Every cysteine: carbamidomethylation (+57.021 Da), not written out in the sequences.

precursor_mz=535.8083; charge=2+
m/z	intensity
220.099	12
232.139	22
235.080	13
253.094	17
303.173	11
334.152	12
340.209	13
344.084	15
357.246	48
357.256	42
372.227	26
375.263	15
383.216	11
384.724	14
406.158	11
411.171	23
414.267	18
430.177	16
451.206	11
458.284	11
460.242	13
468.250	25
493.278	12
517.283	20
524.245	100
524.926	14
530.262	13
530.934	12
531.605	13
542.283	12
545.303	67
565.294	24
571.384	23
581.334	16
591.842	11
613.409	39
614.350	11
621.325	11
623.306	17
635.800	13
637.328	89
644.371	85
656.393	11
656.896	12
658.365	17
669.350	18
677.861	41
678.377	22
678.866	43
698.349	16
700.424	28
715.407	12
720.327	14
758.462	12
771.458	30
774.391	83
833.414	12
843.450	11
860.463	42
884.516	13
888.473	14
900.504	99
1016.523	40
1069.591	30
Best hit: AVEAELTPLK
How sure: fairly confident, 90%
Not ruled out: nothing close
PTMs: none
Monoisotopic mass: 1069.6019 Da
Matched intensity: 14%
Bond coverage: 5 of 9
Taxon: Caulobacter vibrioides
Neutral mass: 1069.602 Da
Order not fixed by the main ion series: A1-V2, L6-T7, P8-K10
Annotated peaks: y8 at 900.504 | y3 at 357.246 | y7 at 771.458 | y6 at 700.424 | y5 at 571.384
Likely interfering peptide: DHPQIEIHIYEGR [z=3] - y2 at 232.139 | b2 at 253.094 | y4 at 524.245 | y5 at 637.328 | b6 at 720.327 | y6 at 774.391 | b7 at 833.414 | y8 at 1016.523

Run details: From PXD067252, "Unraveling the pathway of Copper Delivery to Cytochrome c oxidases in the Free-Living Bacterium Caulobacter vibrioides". This one is from Caulobacter vibrioides NA1000. Sample conditions: strain: NA1000; material: whole cells. For digestion, trypsin was used. Measured on timsTOF Pro.